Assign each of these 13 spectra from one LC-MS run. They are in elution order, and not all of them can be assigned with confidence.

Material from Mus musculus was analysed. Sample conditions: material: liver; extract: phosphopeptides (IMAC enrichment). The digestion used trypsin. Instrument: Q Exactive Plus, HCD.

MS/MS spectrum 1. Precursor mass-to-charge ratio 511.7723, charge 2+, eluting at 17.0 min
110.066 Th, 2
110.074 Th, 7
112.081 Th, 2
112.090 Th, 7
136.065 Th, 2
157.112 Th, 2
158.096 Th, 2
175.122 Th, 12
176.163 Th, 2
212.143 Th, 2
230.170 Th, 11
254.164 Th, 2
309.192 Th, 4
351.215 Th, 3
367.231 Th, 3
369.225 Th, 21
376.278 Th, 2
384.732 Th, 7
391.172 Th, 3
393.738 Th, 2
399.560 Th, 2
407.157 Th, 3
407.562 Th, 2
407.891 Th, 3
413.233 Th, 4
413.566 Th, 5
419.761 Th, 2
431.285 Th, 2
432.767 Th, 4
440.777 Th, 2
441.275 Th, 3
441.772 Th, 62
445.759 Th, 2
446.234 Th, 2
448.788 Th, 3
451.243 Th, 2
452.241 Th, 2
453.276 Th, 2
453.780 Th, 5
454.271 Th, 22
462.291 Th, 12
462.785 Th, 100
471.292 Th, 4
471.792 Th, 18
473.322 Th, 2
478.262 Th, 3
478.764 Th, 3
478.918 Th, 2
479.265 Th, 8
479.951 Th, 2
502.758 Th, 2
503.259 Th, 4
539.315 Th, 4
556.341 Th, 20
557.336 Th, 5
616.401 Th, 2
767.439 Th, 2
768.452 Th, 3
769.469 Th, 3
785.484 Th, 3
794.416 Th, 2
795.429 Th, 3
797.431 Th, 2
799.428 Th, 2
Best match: unassigned

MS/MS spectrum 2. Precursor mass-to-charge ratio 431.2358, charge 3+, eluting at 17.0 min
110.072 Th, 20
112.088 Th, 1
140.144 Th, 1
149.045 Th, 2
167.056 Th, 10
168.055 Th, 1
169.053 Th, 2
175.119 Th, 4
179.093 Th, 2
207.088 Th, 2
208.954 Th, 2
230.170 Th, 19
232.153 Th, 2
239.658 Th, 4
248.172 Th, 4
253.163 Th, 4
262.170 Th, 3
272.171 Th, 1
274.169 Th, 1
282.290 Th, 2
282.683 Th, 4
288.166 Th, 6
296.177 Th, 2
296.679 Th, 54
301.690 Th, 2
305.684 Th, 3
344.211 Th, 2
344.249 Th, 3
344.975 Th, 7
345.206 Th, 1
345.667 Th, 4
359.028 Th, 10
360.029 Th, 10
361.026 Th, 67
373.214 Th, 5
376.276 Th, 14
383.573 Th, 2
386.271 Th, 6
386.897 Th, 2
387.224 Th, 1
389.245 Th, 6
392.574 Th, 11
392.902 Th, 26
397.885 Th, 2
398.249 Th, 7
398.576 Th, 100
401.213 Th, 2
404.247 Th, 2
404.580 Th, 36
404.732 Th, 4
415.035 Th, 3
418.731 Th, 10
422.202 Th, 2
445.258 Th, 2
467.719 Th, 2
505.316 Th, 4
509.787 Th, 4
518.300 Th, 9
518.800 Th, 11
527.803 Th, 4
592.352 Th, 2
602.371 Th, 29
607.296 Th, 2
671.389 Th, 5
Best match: no confident match

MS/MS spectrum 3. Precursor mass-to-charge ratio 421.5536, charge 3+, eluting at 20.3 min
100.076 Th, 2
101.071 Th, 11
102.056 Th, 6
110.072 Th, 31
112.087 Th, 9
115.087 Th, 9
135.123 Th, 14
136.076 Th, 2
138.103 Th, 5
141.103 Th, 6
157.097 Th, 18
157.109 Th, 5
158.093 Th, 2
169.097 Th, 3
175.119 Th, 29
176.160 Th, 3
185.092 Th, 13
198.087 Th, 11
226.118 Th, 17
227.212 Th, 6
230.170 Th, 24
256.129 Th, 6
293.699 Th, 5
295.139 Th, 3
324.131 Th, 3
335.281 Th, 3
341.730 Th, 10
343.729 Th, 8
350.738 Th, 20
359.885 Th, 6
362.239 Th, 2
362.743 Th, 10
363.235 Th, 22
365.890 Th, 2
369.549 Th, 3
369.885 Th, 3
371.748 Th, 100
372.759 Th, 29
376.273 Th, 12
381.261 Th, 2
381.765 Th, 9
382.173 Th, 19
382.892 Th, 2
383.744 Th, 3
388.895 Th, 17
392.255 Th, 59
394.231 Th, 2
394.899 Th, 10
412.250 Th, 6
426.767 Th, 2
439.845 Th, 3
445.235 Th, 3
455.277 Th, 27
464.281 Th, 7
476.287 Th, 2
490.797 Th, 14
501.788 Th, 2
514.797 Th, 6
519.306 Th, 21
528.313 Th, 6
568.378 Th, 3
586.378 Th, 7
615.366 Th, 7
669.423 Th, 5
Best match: no confident match

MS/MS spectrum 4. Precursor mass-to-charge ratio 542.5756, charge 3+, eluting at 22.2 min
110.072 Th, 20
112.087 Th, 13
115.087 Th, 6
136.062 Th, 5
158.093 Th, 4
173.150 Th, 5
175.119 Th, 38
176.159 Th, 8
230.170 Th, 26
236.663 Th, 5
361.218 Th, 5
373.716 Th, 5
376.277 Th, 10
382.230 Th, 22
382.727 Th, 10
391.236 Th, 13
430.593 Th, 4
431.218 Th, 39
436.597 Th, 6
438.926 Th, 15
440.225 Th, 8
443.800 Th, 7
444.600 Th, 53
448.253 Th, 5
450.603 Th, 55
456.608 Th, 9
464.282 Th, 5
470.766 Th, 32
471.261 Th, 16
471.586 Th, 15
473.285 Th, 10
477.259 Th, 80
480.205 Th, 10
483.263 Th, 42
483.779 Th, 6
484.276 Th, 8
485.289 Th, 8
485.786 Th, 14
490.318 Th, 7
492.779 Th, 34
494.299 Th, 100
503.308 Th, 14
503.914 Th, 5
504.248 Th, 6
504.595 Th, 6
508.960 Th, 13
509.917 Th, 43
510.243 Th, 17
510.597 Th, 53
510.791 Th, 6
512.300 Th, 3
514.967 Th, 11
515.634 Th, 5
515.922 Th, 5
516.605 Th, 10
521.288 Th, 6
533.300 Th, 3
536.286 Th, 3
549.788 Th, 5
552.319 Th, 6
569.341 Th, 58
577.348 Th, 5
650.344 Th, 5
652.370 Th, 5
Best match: unassigned

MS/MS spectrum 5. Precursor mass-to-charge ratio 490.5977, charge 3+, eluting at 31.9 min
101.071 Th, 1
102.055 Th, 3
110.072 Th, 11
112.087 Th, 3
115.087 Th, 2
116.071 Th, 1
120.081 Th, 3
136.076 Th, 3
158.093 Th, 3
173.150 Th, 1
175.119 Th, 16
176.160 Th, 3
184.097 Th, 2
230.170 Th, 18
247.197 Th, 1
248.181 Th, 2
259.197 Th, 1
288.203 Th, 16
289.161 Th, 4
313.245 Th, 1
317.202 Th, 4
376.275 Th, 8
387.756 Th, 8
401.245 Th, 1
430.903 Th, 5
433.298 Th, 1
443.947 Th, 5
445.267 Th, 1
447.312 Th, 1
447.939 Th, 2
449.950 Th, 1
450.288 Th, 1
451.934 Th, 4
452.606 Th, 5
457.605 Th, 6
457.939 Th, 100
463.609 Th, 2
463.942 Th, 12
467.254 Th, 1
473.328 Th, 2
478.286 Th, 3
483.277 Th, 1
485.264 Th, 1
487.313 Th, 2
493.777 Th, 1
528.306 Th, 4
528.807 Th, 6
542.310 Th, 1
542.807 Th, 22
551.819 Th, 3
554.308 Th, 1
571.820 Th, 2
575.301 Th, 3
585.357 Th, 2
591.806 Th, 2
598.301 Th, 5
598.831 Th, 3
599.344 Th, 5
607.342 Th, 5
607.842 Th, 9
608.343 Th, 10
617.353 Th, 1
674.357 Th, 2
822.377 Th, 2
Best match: (+229.16)-SPS(+79.97)DK(+229.16)ELR
Assignment confidence: probable
Calculated mass: 1468.7693 Da
Precursor mass error: +1.4 ppm
Backbone bonds with an ion: 5 of 7
Annotated peaks:
mz,ion
102.055,imm. E
112.087,imm. R-NH3
158.093,y1-NH3
175.119,y1
230.170,cleaved tag
288.203,y2
317.202,b1
387.756,y4(2+)
445.267,y5(2+)
457.939,precursor-H3PO4(3+)
478.286,b5-H3PO4(2+)
483.277,b3-H3PO4
528.306,y7-H3PO4(2+)
542.807,b6-H3PO4(2+)
598.301,b4-H3PO4
599.344,b7-H3PO4(2+)

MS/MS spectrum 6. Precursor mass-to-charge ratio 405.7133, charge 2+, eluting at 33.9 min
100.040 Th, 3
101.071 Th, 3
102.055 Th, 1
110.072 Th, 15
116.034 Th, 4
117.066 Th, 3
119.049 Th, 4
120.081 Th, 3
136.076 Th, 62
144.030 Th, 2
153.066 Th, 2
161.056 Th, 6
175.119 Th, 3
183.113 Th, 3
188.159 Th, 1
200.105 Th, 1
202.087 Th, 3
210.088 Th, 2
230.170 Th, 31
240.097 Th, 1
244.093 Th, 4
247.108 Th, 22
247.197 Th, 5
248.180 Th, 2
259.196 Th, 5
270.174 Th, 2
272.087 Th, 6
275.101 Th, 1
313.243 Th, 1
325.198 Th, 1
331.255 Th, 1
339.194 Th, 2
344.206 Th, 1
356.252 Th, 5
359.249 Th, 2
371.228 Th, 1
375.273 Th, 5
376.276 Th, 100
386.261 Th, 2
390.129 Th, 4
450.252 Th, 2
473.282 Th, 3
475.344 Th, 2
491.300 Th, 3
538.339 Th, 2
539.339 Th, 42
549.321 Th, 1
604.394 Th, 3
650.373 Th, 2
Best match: no reliable match

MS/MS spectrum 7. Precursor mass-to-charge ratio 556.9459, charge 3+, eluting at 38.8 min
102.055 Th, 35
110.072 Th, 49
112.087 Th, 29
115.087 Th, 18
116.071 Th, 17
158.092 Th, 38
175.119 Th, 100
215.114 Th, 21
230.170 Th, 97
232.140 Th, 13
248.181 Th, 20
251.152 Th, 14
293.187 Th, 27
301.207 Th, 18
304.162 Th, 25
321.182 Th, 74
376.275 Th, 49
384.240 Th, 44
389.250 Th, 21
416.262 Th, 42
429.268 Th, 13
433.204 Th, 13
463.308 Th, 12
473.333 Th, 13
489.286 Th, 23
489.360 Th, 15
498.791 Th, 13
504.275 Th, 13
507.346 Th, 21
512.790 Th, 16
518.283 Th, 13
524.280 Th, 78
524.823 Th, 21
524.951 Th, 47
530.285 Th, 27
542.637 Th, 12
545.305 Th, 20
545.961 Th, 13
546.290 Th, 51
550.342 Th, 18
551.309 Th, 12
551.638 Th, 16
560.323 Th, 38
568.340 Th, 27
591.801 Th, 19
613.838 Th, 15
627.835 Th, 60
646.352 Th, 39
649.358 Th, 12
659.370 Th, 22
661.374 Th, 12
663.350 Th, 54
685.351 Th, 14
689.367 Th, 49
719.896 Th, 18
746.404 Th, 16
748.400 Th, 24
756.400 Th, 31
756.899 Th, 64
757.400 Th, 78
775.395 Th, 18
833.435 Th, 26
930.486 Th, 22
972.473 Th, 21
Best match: (+229.16)-TGTAEM(+15.99)SSILEER
Assignment confidence: probable
Calculated mass: 1667.8239 Da
Precursor mass error: -4.8 ppm
Backbone bonds with an ion: 10 of 12
Annotated peaks:
mz,ion
102.055,imm. E
112.087,imm. R-NH3
158.092,y1-NH3
175.119,y1
230.170,cleaved tag
304.162,y2
321.182,y5-H2O(2+)
433.204,y3
489.286,b3
546.290,y4
560.323,b4
659.370,y5
661.374,a5
689.367,b5
746.404,y6
833.435,y7

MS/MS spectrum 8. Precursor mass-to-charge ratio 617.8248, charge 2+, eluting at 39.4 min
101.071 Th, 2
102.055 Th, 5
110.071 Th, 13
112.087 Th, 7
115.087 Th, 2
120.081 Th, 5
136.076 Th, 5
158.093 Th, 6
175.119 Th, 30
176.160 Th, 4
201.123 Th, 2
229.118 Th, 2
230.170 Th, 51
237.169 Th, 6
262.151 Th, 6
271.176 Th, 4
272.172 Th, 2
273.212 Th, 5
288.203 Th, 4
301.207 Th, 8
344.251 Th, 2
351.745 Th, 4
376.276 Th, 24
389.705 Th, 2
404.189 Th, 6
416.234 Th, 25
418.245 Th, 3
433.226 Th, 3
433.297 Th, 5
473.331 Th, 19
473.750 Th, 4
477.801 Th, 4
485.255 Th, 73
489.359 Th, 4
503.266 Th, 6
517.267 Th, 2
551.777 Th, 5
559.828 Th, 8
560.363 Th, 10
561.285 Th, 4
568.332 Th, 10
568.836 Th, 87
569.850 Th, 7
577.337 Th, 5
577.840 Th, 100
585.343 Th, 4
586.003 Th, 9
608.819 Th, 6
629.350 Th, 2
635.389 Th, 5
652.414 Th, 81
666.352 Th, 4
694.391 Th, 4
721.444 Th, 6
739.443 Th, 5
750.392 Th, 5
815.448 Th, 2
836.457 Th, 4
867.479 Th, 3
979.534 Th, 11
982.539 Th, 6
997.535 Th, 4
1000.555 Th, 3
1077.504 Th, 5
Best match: (+229.16)-ADS(+79.97)PPAVIR
Assignment confidence: probable
Calculated mass: 1233.6321 Da
Precursor mass error: +2.3 ppm
Backbone bonds with an ion: 5 of 8
Annotated peaks:
mz,ion
112.087,imm. R-NH3
158.093,y1-NH3
175.119,y1
230.170,cleaved tag
271.176,y2-NH3
273.212,a1
288.203,y2
301.207,b1
416.234,b2
485.255,b3-H3PO4
568.836,precursor-H3PO4(2+)
608.819,precursor-H2O(2+)
635.389,y6-NH3
652.414,y6
750.392,b6-H3PO4
836.457,y8-H3PO4

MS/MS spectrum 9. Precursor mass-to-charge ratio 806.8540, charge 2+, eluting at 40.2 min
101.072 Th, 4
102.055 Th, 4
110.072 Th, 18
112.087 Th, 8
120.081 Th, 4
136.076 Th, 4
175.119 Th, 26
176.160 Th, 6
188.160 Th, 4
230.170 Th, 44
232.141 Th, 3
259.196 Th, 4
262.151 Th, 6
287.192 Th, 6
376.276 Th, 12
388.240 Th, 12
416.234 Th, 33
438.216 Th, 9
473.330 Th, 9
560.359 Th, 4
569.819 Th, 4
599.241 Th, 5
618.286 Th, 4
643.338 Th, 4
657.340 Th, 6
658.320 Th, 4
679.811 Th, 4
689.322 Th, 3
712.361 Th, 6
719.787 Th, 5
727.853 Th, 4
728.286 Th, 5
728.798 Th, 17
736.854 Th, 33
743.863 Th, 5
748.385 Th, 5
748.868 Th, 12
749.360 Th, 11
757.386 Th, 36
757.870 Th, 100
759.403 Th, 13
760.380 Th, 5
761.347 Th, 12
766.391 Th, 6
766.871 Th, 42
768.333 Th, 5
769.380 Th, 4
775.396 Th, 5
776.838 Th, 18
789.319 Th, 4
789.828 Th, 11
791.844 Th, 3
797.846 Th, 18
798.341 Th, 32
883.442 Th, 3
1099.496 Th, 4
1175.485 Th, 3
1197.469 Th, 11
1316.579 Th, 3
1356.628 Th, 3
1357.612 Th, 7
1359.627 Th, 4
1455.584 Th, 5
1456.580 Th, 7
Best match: unidentified

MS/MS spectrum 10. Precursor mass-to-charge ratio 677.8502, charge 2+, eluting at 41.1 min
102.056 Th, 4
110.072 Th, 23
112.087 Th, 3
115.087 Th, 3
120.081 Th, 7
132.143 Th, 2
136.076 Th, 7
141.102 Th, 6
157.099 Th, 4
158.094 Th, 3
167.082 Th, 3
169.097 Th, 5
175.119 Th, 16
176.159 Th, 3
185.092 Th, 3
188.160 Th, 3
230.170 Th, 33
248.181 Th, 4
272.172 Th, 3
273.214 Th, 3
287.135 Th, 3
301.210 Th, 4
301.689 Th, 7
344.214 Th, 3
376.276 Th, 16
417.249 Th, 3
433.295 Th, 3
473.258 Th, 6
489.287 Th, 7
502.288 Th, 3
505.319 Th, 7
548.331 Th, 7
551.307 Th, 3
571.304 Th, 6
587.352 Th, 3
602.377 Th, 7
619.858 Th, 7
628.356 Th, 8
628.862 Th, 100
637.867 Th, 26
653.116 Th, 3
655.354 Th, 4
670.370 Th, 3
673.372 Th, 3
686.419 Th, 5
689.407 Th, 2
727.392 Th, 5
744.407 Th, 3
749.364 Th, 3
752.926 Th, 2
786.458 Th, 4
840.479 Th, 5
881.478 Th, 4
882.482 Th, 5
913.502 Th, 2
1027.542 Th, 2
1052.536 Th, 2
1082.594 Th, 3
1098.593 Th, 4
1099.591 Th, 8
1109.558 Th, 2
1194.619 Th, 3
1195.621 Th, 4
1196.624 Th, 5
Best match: (+229.16)-ASTLASGVPS(+79.97)R
Assignment confidence: outside chance
Also possible: (+229.16)-ASTLAS(+79.97)GVPSR - outside chance
Positional isomers that this scan does not fully resolve.
Annotated peaks for the leading candidate:
mz,ion
112.087,imm. R-NH3
158.094,y1-NH3
175.119,y1
230.170,cleaved tag
273.214,a1
301.210,b1
489.287,b3
602.377,b4
628.862,precursor-H3PO4(2+)
655.354,y7-H3PO4
1082.594,b10-H3PO4

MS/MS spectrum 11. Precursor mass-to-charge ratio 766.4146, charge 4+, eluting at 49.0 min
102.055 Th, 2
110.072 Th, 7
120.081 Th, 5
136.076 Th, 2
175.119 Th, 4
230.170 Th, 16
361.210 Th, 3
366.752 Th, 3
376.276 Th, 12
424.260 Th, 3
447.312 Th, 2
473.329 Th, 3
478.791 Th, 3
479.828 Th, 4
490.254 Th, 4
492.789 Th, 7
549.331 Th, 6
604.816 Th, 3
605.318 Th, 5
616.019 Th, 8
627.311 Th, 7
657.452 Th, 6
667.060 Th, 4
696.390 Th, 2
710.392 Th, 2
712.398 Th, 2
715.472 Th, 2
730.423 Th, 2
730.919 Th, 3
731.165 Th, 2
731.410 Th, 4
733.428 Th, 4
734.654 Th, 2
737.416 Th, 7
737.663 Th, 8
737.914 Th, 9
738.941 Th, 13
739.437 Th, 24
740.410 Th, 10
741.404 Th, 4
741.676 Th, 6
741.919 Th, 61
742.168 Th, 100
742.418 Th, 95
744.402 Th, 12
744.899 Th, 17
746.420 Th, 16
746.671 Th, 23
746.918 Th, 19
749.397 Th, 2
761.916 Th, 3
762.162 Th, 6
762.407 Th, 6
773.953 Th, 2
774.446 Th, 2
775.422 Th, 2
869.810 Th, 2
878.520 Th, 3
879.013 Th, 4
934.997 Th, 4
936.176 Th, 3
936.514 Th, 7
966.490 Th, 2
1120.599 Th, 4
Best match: not identified

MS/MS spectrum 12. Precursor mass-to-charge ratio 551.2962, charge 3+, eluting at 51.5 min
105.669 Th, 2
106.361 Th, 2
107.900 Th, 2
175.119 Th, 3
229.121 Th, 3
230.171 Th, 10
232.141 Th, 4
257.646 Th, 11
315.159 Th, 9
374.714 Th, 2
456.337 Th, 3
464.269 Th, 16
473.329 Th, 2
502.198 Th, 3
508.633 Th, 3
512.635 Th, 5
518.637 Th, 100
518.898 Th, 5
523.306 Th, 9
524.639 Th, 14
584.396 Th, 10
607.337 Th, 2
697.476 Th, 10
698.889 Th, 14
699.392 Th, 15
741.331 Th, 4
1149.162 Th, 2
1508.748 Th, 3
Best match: (+229.16)-LLQLVEDRGS(+79.97)GR
Assignment confidence: probable
Calculated mass: 1650.8657 Da
Precursor mass error: +0.6 ppm
Backbone bonds with an ion: 5 of 11
Annotated peaks:
mz,ion
175.119,y1
230.171,cleaved tag
232.141,y2
257.646,y5-H3PO4(2+)
315.159,y6-H3PO4(2+)
456.337,b2
518.637,precursor-H3PO4(3+)
584.396,b3
697.476,b4

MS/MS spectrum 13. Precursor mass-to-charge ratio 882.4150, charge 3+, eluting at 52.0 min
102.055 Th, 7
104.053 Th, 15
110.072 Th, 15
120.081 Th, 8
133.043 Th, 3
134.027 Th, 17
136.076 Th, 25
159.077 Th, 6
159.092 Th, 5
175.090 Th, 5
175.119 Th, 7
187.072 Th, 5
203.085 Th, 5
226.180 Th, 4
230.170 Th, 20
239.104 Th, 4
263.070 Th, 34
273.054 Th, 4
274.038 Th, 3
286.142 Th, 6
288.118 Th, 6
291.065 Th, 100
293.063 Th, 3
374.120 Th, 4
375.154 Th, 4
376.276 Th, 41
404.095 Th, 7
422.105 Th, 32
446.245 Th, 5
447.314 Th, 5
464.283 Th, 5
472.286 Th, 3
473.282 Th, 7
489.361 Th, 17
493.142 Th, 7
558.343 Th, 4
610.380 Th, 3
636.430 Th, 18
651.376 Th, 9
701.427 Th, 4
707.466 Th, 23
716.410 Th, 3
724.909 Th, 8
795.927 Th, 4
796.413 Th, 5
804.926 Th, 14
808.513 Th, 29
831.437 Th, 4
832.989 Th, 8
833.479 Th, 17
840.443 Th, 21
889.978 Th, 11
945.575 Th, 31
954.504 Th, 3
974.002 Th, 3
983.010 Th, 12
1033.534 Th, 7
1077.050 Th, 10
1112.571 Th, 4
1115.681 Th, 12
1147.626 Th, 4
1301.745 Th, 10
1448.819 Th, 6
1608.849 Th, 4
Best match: unknown